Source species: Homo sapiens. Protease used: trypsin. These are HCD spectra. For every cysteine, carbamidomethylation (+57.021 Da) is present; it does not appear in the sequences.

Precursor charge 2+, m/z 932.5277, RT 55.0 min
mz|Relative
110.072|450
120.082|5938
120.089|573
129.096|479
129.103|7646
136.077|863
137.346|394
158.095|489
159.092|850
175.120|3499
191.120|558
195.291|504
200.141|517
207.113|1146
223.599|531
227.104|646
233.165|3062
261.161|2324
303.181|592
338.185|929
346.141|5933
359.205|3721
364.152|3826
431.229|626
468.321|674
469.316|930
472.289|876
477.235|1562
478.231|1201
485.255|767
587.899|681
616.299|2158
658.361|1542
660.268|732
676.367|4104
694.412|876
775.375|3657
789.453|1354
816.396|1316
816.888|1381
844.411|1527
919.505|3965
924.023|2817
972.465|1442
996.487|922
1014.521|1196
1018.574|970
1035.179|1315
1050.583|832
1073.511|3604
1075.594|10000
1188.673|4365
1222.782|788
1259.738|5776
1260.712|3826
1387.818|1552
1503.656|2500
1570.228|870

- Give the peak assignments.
  175.12	y1+ +R
303.18	y2+ +Q
919.51	y8+
1018.57	y9+ +V
1075.59	y10+ +G
1188.67	y11+ +I
1387.82	y13+ +KA
694.41	y13++
364.15	b3+ +ESF
477.24	b4+ +I
676.37	b6+ +KA
789.45	b7+ +I
158.10	y1-NH3+
346.14	b3-H2O+
658.36	b6-H2O+
924.02	prec-NH3++
200.14	int. KA
233.17	int. FI-CO
261.16	int. FI
120.08	imm. F

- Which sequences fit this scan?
  ESFIKAIGVGLGFELQR
Estimated probability: 0.99
Another precursor seems to contribute: SFKDEWTQLDMFYR (2+, m/z 933.44): y2+ 338.19, b4+ 478.23, y3+ 485.26, y4+ 616.30, y6+ 844.41, y7+ 972.47, y8+ 1073.51, y11+ 1503.66